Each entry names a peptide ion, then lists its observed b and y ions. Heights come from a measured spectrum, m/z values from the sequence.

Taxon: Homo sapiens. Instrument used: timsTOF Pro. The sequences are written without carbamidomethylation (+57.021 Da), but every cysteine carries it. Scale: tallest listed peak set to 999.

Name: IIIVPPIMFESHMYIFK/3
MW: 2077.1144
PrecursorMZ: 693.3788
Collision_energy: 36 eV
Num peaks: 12
227.1754 963 b2
294.1812 349 y2
340.2595 999 b3
407.2653 819 y3
570.3286 530 y4
601.2892 493 y9 2+
771.8778 361 y12 2+
820.4042 554 y13 2+
925.4600 313 y7
926.4804 505 y15 2+
1054.5027 325 y8
1201.5710 289 y9

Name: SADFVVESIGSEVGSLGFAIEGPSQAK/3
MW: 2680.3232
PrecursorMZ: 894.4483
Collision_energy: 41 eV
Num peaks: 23
274.1034 248 b3
346.2085 413 y3
415.2243 339 y8 2+
421.1718 330 b4
520.2402 297 b5
524.2771 429 y10 2+
530.2933 644 y5
552.7878 520 y11 2+
587.3148 974 y6
619.3086 479 b6
716.3574 999 y7
730.8908 405 y15 2+
748.3512 429 b7
829.4414 495 y8
835.3832 190 b8
900.4785 380 y9
967.4969 223 y20 2+
1032.0182 339 y21 2+
1047.5470 182 y10
1104.5684 223 y11
1217.6525 272 y12
1221.5634 198 b12
1304.6844 281 y13

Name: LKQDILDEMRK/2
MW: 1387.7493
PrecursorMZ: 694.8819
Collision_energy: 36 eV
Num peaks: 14
242.1863 506 b2
303.2139 493 y2
370.2449 879 b3
434.2544 733 y3
485.2718 906 b4
563.2970 999 y4
598.3559 293 b5
678.3239 706 y5
711.4399 546 b6
791.4080 519 y6
904.4921 333 y7
1019.5190 599 y8
1086.5499 653 b9
1147.5776 533 y9

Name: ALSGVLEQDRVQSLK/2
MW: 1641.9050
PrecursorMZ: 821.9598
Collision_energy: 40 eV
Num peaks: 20
260.1969 211 y2
272.1605 999 b3
329.1819 451 b4
347.2289 615 y3
428.2504 826 b5
475.2875 778 y4
541.3344 624 b6
574.3559 135 y5
670.3770 567 b7
730.4570 884 y6
798.4356 394 b8
845.4839 451 y7
913.4625 307 b9
973.5425 269 y8
1069.5636 298 b10
1102.5851 586 y9
1168.6321 250 b11
1215.6692 259 y10
1296.6907 96 b12
1458.7911 96 y13

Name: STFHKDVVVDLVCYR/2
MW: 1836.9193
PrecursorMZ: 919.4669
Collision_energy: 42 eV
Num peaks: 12
338.1823 325 y2
498.2129 999 y3
601.3093 674 b5
710.3654 581 y5
716.3362 116 b6
815.4046 256 b7
825.3923 685 y6
924.4608 488 y7
1023.5292 476 y8
1122.5975 895 y9
1237.6245 290 y10
1502.7784 139 y12